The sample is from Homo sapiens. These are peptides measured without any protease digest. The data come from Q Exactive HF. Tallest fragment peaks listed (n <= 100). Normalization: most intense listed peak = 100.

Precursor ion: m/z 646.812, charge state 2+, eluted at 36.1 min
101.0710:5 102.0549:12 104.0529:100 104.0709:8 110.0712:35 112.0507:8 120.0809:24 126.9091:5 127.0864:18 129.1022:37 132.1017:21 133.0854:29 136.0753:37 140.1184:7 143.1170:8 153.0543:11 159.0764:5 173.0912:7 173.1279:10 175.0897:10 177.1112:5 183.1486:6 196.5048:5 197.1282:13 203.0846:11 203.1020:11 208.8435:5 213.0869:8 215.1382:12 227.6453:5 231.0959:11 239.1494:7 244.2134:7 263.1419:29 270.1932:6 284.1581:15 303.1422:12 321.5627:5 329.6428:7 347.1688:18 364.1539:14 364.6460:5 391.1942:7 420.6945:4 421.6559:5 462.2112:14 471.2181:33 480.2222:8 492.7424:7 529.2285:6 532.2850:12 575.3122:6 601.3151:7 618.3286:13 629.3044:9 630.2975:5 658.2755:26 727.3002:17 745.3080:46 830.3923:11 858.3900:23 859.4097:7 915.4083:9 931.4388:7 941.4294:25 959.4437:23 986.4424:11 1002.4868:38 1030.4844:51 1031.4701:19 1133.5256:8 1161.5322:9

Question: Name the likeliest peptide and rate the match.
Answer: REENESLTAML, 0.99

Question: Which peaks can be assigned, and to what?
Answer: 102.0549 is imm(E), 104.0529 is imm(M), 132.1017 is y1, 173.0912 is int(TA), 175.0897 is int(AM-CO), 197.1282 is int(LT-H2O), 203.0846 is int(AM), 215.1382 is int(LT), 263.1419 is y2, 329.6428 is b5++, 364.1539 is b6-H2O++, 364.6460 is b6-NH3++, 420.6945 is b7-H2O++, 471.2181 is b8-H2O++, 480.2222 is b8++, 529.2285 is b4, 658.2755 is b5, 727.3002 is b6-H2O, 745.3080 is b6, 858.3900 is b7, 941.4294 is b8-H2O, 959.4437 is b8, 1002.4868 is a9, 1030.4844 is b9, 1133.5256 is a10, 1161.5322 is b10

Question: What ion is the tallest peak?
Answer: m/z 104.0529 is assigned as imm(M), that is, the immonium ion of methionine.

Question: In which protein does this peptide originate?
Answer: Colorectal mutant cancer protein (MCC, P23508), residues 239 to 249.